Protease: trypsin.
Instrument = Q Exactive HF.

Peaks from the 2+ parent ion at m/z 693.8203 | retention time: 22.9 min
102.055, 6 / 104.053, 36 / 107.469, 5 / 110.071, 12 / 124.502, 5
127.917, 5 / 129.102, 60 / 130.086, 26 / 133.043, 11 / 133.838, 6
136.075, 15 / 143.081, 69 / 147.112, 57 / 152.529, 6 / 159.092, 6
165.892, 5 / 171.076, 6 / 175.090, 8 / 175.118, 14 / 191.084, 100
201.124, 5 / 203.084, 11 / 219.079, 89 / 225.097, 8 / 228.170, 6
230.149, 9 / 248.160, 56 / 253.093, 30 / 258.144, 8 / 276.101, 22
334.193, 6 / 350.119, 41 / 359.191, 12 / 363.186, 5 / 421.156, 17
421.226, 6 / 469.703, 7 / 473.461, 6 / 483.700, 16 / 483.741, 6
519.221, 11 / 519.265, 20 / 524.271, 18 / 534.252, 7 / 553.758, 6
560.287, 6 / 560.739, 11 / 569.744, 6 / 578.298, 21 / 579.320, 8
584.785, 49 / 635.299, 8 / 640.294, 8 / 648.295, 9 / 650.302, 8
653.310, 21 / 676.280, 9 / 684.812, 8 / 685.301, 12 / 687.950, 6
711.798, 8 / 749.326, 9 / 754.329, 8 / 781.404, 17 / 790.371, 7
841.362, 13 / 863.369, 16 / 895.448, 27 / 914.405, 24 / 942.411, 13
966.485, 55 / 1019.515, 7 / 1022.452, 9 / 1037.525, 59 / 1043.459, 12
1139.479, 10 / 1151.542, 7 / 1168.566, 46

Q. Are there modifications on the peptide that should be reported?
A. The answer is no.

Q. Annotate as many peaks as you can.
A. 147.112 -> y1, 248.160 -> y2, 524.271 -> y4, 653.310 -> y5, 781.404 -> y6, 895.448 -> y7, 966.485 -> y8, 483.741 -> y8^2, 203.084 -> b2, 421.156 -> b4, 863.369 -> b8, 1139.479 -> b10, 129.102 -> y1-18, 130.086 -> y1-17, 230.149 -> y2-18, 359.191 -> y3-18, 635.299 -> y5-18, 175.090 -> a2, 684.812 -> prec-18^2, 685.301 -> prec-17^2, 350.119 -> internal-MMS, 534.252 -> internal-KEFE, 102.055 -> imm(E), 104.053 -> imm(M)

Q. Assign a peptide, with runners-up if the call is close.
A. AMMSANKEFETK (99%)

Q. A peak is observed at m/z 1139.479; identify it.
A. m/z 1139.479, ion b10, the first 10 residues (AMMSANKEFE), charge 1+.

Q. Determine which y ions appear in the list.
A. y1, y2, y4, y5, y6, y7 and y8.